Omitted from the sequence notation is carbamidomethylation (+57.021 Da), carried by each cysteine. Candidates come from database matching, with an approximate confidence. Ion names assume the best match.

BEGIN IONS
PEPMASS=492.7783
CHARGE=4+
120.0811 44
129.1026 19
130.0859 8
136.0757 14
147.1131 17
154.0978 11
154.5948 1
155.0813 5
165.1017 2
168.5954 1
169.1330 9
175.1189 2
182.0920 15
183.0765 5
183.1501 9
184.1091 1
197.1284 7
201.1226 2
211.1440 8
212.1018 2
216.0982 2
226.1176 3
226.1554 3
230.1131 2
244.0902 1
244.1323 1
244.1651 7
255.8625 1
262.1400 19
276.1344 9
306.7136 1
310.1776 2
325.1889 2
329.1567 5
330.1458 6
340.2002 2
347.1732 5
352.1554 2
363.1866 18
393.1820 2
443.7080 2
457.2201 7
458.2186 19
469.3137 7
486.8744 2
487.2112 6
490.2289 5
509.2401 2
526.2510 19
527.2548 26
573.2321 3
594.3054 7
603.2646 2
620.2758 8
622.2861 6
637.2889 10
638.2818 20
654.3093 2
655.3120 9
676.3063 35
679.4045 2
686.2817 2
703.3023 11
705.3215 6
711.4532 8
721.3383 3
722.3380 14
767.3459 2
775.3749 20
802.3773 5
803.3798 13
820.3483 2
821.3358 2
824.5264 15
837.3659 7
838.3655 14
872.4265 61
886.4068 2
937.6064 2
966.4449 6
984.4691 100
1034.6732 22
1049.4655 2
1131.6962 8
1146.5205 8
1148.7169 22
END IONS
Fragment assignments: 147.1131 (y1 +K); 244.1651 (y2 +P); 469.3137 (y4 +PK); 711.4532 (y6 +NK); 824.5264 (y7 +L); 937.6064 (y8 +I); 1034.6732 (y9 +P); 1148.7169 (y10 +N); 230.1131 (b2 +QT); 620.2758 (b5 +FEN); 129.1026 (y1-H2O); 130.0859 (y1-NH3); 226.1554 (y2-H2O); 1131.6962 (y10-NH3); 212.1018 (b2-H2O); 703.3023 (b6-H2O); 802.3773 (b7-H2O); 325.1889 (internal NPI); 340.2002 (internal NKP); 120.0811 (imm F)
Candidate sequences:
* QTFENTVNPILNKPKPK, probability 99%
Precursor mass error: +0.0 ppm
Bond coverage: 10 of 16
Measured neutral mass: 1967.084 Da
Order taken from the database: Q1-T2, F3-N5, T6-V7, N12-K13, P14-K15

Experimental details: Species listed for the study: Spodoptera frugiperda and Trichoplusia ni. Conditions of this sample: strain: High Five; material: cells; extract: tryptic peptides, high pH reversed-phase prefractionated; method: MaxQuant Andromeda peak list, HCD FTMS. The peptides come from proteins digested with trypsin. Note that fragments of known charge are reported as if singly charged.